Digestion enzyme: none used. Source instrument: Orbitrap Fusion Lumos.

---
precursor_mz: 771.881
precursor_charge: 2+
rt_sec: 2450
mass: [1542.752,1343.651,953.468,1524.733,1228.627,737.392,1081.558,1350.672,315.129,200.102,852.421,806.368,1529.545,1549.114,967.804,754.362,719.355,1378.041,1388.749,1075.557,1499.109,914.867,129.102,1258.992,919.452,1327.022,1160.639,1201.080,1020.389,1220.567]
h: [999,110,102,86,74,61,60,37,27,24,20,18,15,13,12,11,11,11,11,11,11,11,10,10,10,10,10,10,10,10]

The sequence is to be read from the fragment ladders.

Since the precursor at m/z 771.881 has charge 2+, its neutral mass is 1541.747 Da.

y series (read from the C-terminus; start 19.018, water plus a proton):
y ion 737.392: +718.374 = a gap that this step does not resolve
y ion 852.421: +115.029 = D
y ion 953.468: +101.047 = T
y ion 1081.558: +128.090 = K
y ion 1228.627: +147.069 = F
y ion 1343.651: +115.024 = D
Delta (MH+ - last y): 199.10 = a gap that could be A + Q

b fragments, read from the N-terminus, starting with one proton (1.007):
b2 200.102: +199.095 = a gap that could be A + Q
b3 315.129: +115.027 = D
b ion 806.368: +491.239 = a gap that this step does not resolve
b ion 919.452: +113.084 = L/I
b ion 1075.557: +156.105 = R
b ion 1350.672: +275.115 = a gap that could be F + Q, or K + M(+15.99)
Delta (MH+ - H2O - last b): 174.07 = a gap consistent with S + S

From these steps alone: <199.095>DFKTDLR<275.115><174.07>. Any L could be I.

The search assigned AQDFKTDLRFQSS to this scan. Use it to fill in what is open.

AQ accounts for the 199.095 gap (calc. 199.096).
FQ accounts for the 275.115 gap (calc. 275.127).
SS accounts for the 174.07 gap (calc. 174.064).
The whole peptide comes to 1541.747 Da, against 1541.747 measured.

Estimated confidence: firm, 99%
Interpreted peaks:
m/z 1542.752: precursor
m/z 1343.651: y11
m/z 953.468: y8
m/z 1228.627: y10
m/z 737.392: y6
m/z 1081.558: y9
m/z 1350.672: b11
m/z 315.129: b3
m/z 200.102: b2
m/z 852.421: y7
m/z 806.368: b7
m/z 719.355: b12²⁺
m/z 1075.557: b9
m/z 919.452: b8